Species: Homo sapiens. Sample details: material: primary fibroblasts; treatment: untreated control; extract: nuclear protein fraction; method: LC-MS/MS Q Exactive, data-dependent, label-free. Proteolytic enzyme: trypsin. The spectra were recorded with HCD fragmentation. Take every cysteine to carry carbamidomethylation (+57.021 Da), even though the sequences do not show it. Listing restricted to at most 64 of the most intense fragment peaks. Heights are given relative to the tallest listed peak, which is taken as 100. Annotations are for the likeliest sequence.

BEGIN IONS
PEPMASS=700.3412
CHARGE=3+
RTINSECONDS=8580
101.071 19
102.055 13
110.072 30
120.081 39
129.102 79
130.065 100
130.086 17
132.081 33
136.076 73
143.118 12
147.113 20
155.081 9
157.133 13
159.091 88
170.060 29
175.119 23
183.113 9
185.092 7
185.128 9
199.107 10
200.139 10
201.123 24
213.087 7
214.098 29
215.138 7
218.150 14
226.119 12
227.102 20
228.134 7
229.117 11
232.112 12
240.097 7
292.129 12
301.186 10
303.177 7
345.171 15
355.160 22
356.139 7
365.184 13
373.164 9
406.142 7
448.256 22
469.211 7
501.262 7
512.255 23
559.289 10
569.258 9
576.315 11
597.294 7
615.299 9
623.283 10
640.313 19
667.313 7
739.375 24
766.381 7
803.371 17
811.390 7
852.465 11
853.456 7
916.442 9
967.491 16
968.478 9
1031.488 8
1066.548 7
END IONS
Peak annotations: 147.11 (y1 +K), 218.15 (y2 +A), 365.18 (y3 +M(+15.99)), 512.26 (y4 +F), 640.31 (y5 +Q), 803.37 (y6 +Y), 916.44 (y7 +L), 1031.49 (y8 +D), 373.16 (b2 +WW), 501.26 (b3 +K), 615.30 (b4 +N), 129.10 (y1-H2O), 130.09 (y1-NH3), 200.14 (y2-H2O), 201.12 (y2-NH3), 301.19 (y3-CH4SO), 448.26 (y4-CH4SO), 576.32 (y5-CH4SO), 623.28 (y5-NH3), 739.38 (y6-CH4SO), 852.47 (y7-CH4SO), 967.49 (y8-CH4SO), 1066.55 (y9-CH4SO), 355.16 (b2-H2O), 597.29 (b4-H2O), 345.17 (a2), 569.26 (internal-PEQVD), 101.07 (immonium Q), 102.06 (immonium E), 120.08 (immonium F), 136.08 (immonium Y), 159.09 (immonium W)
Rank 1: WWKNPEQVDLYQFM(+15.99)AK - 99%
Formula: C99H139N23O26S; Calculated mass: 2097.9982 Da; Precursor mass error: +1.7 ppm; Explained intensity: 58%; Bonds covered: 11 of 15; From protein: Methionine--tRNA ligase, cytoplasmic (MARS1, P56192); Location: 539-554; Species: Homo sapiens; Observed mass: 2098.002 Da; Order taken from the database: P5-V8